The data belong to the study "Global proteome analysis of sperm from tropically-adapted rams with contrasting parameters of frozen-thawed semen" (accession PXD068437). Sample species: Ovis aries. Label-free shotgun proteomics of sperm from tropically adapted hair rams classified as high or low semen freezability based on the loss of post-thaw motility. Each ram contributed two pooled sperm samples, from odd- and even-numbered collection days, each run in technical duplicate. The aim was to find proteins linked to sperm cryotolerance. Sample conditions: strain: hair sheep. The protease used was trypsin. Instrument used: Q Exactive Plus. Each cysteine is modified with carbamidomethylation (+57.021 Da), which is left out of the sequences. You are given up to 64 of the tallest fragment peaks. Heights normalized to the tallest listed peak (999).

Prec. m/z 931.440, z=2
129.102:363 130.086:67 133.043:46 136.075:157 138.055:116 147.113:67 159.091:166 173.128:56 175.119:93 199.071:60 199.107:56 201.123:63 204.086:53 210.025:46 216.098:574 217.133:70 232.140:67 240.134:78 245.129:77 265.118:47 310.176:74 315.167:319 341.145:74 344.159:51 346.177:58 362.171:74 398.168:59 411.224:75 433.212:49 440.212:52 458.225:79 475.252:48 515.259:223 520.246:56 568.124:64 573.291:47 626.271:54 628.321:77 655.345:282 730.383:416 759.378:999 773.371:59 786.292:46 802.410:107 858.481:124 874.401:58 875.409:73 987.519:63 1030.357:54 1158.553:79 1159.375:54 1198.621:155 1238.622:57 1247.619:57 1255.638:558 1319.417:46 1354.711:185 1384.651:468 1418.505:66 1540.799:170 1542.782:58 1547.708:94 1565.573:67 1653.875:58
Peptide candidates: {"SQVYPENGLDPFPGEGR": "99%"}
Modifications: none
Molecular formula: C82H120N22O28
Monoisotopic mass: 1860.8642 Da
Cleavages seen: 9 of 16
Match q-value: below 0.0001
Stretches of unproven order: S1-Q2, P5-E6, N7-L9, P11-F12, P13-E15
What each peak is:
| m/z | ion |
|---|---|
| 175.119 | y1 |
| 232.140 | y2 |
| 515.259 | y5 |
| 759.378 | y7 |
| 874.401 | y8 |
| 1158.553 | y11 |
| 1384.651 | y13 |
| 1547.708 | y14 |
| 216.098 | b2 |
| 315.167 | b3 |
| 344.159 | y3-NH3 |
| 199.071 | b2-NH3 |
| 341.145 | int(PEN) |
| 398.168 | int(PENG) |
| 136.075 | Y immonium |